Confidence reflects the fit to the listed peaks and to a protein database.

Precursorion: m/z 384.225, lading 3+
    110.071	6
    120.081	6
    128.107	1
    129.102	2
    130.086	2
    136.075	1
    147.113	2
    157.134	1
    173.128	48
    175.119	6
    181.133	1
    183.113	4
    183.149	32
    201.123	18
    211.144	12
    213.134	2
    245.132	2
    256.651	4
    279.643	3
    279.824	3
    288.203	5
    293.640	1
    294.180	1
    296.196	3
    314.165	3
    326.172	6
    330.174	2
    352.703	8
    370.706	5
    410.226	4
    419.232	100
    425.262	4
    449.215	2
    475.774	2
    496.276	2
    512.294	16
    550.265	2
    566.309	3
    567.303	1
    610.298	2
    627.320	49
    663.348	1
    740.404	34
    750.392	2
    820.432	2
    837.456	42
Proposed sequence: ISIPLDSHLR (99%)
Mods: none
Calculated mass: 1149.6506 Da
Explained intensity: 90%
Backbone bonds with an ion: 8 of 9
Observed mass: 1149.653 Da
What each peak is: 110.071: Imm-H, 173.128: a2, 175.119: y1, 183.113: b2-H2O, 183.149: int(IP-CO), 201.123: b2, 211.144: int(IP), 213.134: y3++, 256.651: y4++, 279.824: y7+++, 288.203: y2, 296.196: b3-H2O, 314.165: y5++, 326.172: int(PLD), 370.706: y6++, 410.226: y7-H2O++, 419.232: y7++, 425.262: y3, 475.774: y8++, 512.294: y4, 550.265: int(PLDSH), 610.298: y5-NH3, 627.320: y5, 663.348: int(PLDSHL), 740.404: y6, 820.432: y7-NH3, 837.456: y7

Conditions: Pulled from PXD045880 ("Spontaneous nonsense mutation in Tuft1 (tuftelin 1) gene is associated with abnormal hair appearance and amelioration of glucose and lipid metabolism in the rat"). Species of origin: Rattus norvegicus. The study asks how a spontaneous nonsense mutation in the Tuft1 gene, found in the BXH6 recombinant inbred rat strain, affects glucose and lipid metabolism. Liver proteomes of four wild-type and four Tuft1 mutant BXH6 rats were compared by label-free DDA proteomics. Recorded for this sample: strain: BXH6 recombinant inbred; material: liver; genotype: wild type. Digestion was done with trypsin. Instrument: Orbitrap Exploris 480, HCD.